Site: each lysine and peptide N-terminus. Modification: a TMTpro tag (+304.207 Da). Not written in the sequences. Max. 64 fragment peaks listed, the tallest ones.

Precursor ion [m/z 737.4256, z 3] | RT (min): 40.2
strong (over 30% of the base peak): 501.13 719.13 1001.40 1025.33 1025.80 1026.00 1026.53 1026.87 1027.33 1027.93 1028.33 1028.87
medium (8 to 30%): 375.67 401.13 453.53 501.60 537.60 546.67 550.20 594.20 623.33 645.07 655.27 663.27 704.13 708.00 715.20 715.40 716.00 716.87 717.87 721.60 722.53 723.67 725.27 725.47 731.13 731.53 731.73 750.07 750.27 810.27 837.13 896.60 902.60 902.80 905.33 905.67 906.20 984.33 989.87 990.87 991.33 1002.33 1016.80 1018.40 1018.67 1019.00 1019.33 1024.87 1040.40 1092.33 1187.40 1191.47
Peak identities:
* 401.13 = y3
* 501.13 = y6²⁺
* 550.20 = b3
* 594.20 = y8²⁺
* 663.27 = b4
* 731.13 = y11²⁺
* 750.27 = b5
* 837.13 = b6
* 902.80 = y15²⁺
* 905.33 = b13²⁺
* 1001.40 = y6
* 1002.33 = y6 iso1
* 1018.67 = b15²⁺
* 1187.40 = y8
Top hit: TGSISSSVSVPAKPER (confidence 99%)
Elemental formula: C83[13C]14H166N22[15N]4O31
Bond coverage: 9 of 15
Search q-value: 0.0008
Source protein: Zinc finger CCCH domain-containing protein 14 (ZC3H14, Q6PJT7)
Location: 325-340
Protein's organism: Homo sapiens
Neutral mass: 2209.255 Da
Order not shown by the fragments: G2-S3, S7-V8, S9-V10, P11-K13, P14-E15

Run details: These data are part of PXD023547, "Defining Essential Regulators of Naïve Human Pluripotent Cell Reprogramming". Sample from Homo sapiens. Sample conditions: material: pluripotent stem cell chromatin; extract: anti-PCGF3+5 chromatin immunoprecipitation (RIME). The proteins underwent trypsin digestion. Fragmentation: CID; instrument: Orbitrap Fusion Lumos. The fragment scans are low resolution (about ±0.5 m/z).